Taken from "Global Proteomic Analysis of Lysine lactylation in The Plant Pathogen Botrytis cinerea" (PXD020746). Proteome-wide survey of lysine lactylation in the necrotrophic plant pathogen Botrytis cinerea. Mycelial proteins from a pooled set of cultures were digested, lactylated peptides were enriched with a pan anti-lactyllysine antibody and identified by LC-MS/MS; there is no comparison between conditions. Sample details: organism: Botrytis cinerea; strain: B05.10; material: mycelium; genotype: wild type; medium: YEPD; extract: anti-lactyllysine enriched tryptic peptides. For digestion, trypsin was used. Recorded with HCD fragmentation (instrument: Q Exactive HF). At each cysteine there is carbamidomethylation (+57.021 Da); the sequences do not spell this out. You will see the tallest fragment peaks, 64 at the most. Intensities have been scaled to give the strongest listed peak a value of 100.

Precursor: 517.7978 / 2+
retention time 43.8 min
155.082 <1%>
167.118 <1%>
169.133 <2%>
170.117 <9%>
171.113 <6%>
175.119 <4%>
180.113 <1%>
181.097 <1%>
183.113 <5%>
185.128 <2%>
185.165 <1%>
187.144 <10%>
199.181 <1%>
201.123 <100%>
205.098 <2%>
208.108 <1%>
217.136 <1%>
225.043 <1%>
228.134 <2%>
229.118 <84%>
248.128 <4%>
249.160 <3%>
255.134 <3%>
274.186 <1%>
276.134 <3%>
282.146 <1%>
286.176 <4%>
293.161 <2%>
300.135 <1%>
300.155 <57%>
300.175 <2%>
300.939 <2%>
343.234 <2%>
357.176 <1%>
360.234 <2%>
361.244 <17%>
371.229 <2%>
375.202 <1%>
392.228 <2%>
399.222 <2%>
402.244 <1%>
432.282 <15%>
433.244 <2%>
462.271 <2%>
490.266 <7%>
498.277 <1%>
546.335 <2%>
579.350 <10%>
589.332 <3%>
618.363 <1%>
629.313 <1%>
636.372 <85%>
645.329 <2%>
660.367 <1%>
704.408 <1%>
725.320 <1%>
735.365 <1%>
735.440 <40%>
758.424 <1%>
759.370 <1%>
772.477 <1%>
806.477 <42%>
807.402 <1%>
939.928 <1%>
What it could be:
  DLAVGFAK(hib)K (good)
Modifications: hydroxyisobutyrylation on K8
Monoisotopic mass: 1033.5808 Da
Precursor error: +0.2 ppm
Explained intensity: 85%
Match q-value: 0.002
Precursor neutral mass: 1033.581 Da
Interpreted peaks: 171.113 [int. AV]; 185.128 [int. LA]; 201.123 [a2]; 205.098 [int. GF]; 228.134 [int. AVG]; 229.118 [b2]; 276.134 [int. GFA]; 282.146 [b3-H2O]; 286.176 [int. AK(hib)]; 300.155 [b3]; 343.234 [y2-H2O]; 361.244 [y2]; 371.229 [a4]; 375.202 [int. AVGF]; 399.222 [b4]; 432.282 [y3]; 433.244 [int. FAK(hib)]; 490.266 [int. GFAK(hib)]; 579.350 [y4]; 636.372 [y5]; 735.440 [y6]; 806.477 [y7]